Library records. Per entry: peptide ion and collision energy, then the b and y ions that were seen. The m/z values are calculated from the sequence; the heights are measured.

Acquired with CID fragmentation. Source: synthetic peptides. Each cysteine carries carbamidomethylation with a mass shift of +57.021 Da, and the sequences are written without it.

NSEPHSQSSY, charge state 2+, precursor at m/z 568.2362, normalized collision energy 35
182.08	271	y1
202.08	243	b2
269.11	328	y2
283.12	14	b5^2+
326.64	29	b6^2+
331.12	257	b3
356.15	29	y3
403.18	128	y7^2+
428.18	114	b4
477.70	771	b9^2+
484.20	86	y4
511.21	371	y9^2+
652.27	29	b6
708.29	86	y6
780.33	171	b7
805.35	999	y7
867.36	628	b8
934.39	614	y8
954.39	300	b9
1021.42	14	y9

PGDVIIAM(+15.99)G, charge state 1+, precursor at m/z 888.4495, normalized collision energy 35
270.11	180	b3
294.11	30	y3
369.18	300	b4
407.20	140	y4
482.26	749	b5
520.28	150	y5
595.34	999	b6
619.35	40	y6
666.38	869	b7
734.38	10	y7
791.40	10	y8
813.42	759	b8

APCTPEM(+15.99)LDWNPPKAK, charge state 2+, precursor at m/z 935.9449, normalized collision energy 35
329.13	57	b3
346.24	23	y3
430.18	126	b4
443.30	126	y4
478.25	11	y8^2+
540.35	781	y5
608.31	69	y10^2+
654.39	195	y6
656.27	80	b6
672.83	46	y11^2+
721.36	253	y12^2+
771.88	253	y13^2+
803.31	69	b7
827.37	80	b14^2+
840.47	999	y7
851.90	264	y14^2+
862.89	195	b15^2+
900.43	482	y15^2+
916.39	92	b8
955.50	138	y8
1031.42	666	b9
1068.58	103	y9
1215.62	69	y10
1217.50	80	b10
1331.54	517	b11
1344.66	23	y11
1428.59	34	b12
1441.71	655	y12
1525.65	23	b13
1542.76	161	y13
1653.74	11	b14
1702.79	34	y14